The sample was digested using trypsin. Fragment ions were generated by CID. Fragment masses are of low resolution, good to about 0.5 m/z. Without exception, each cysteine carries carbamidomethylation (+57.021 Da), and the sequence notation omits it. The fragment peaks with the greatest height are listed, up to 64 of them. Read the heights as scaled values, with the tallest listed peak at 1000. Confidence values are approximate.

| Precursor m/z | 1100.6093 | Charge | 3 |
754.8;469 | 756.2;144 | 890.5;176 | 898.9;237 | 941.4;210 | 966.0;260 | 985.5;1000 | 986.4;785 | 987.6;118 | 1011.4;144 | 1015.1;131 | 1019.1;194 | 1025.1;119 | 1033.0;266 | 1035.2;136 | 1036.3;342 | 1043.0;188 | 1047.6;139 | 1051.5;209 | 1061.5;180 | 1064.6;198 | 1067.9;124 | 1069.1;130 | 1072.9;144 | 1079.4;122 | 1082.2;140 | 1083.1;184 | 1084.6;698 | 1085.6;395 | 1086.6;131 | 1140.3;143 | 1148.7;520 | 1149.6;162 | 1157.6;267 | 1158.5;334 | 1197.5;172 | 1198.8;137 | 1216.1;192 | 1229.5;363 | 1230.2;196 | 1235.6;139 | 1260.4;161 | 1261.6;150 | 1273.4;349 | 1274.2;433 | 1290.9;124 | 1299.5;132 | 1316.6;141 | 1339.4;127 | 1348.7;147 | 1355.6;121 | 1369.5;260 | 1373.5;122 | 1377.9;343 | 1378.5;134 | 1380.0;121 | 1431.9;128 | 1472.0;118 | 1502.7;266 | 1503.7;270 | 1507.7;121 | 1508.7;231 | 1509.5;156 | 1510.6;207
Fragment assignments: {"985.5": "y9", "1084.6": "y10 +V", "1197.5": "y11 +I", "898.9": "y17²⁺", "1067.9": "y21²⁺", "1229.5": "y24²⁺ +PPK", "1036.3": "b11", "1235.6": "b13 +KA", "1431.9": "b15 +PV", "1502.7": "b16 +A", "1051.5": "b22²⁺", "1157.6": "b24²⁺ +IV", "1377.9": "b28²⁺", "1148.7": "b24-H2O²⁺", "986.4": "y9+i", "1085.6": "y10+i", "1503.7": "b16+i"}
Ranked matches: {"SVPAVTSLSPPKAPVAPSNEATIVPTEIPTSLK picked at isotope +1": "medium"}
Precursor neutral mass: 3298.806 Da (M+1 peak)